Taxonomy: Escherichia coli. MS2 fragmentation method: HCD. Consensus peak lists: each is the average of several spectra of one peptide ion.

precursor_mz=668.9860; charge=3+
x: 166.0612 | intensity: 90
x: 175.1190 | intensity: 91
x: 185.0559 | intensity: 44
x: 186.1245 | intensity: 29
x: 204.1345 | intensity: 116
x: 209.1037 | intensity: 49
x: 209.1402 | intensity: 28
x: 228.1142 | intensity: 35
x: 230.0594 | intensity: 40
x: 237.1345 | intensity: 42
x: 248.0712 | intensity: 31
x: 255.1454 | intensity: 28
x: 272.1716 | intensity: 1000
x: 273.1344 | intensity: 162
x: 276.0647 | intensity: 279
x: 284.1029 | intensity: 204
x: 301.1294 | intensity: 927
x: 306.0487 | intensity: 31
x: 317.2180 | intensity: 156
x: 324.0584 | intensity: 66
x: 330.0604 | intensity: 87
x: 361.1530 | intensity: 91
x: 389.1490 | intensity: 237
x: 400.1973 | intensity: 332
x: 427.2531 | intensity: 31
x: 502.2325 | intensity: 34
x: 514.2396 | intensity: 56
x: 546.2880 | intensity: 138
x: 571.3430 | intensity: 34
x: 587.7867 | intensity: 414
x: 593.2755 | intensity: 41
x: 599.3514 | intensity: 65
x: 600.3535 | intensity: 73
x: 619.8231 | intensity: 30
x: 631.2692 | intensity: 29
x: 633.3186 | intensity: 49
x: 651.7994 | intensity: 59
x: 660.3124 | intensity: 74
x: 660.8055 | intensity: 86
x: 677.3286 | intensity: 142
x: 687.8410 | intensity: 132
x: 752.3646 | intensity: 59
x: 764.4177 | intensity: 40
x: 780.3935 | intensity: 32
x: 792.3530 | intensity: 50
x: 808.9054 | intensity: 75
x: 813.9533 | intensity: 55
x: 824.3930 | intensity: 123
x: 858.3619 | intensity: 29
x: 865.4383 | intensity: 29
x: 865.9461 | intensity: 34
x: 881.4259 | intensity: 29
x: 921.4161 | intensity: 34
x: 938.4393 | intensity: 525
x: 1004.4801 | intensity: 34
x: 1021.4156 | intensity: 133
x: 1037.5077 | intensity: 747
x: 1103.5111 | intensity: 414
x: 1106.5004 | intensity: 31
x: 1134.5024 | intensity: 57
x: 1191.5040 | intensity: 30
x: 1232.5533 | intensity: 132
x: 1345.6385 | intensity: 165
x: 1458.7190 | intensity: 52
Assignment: VKMTKY[Phospho]HVNFMGGDLGK (confidence 80%); VKMT[Phospho]KYHVNFMGGDLGK (confidence 20%)
The fragments leave the site open.
Ions assigned (top candidate): 186.1245: y_2-H2O, 204.1345: y_2, 317.2180: y_3, 546.2880: y_6, 587.7867: y_11^2, 677.3286: y_7, 824.3930: y_8, 921.4161: y_9-NH3, 938.4393: y_9, 1037.5077: y_10